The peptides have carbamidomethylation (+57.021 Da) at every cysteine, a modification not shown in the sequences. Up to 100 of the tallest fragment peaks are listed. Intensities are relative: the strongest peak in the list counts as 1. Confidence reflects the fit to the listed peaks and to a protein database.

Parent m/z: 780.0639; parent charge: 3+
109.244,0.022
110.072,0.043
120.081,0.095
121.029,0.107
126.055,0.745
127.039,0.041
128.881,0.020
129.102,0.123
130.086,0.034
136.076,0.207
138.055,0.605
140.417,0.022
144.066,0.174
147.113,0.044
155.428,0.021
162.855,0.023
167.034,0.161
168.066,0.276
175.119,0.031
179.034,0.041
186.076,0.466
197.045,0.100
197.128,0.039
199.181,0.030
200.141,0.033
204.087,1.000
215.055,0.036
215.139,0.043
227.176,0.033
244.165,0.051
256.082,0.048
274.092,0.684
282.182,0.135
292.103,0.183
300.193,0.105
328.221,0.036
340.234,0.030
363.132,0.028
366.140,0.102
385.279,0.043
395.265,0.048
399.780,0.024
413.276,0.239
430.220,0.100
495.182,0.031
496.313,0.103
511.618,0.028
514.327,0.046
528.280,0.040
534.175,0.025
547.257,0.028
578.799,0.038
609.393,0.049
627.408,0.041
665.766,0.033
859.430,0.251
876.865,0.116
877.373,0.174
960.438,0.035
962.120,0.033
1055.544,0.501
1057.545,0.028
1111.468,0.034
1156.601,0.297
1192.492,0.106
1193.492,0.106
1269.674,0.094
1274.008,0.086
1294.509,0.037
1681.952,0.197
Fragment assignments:
175.119: y1
859.430: y8
430.220: y8^2+
1055.544: y10
528.280: y10^2+
1156.601: y11
578.799: y11^2+
1269.674: y12
300.193: b3
413.276: b4
627.408: b6
282.182: b3-H2O
395.265: b4-H2O
609.393: b6-H2O
385.279: a4
138.055: HexNAc fragment oxonium
144.066: HexNAc fragment oxonium
168.066: HexNAc-2H2O oxonium
186.076: HexNAc-H2O oxonium
204.087: HexNAc oxonium
274.092: NeuAc-H2O oxonium
292.103: NeuAc oxonium
366.140: HexHexNAc oxonium
1681.952: Y0
197.128: int(PV)
199.181: int(LI-CO)
215.139: int(IT)
227.176: int(LI)
328.221: int(LIT)
Best hit: LSVLITPVPDTQAATR + O-linked sugar of composition HexNAc1Hex1NeuAc1 (+656.228 Da) (site open) (fairly high, 90%)

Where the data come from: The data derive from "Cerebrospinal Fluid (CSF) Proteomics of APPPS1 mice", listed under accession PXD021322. The sample was sourced from Mus musculus. Sample details: material: cerebrospinal fluid; time: adult. Proteolysis: trypsin. MS instrument: Q Exactive | fragmentation: HCD.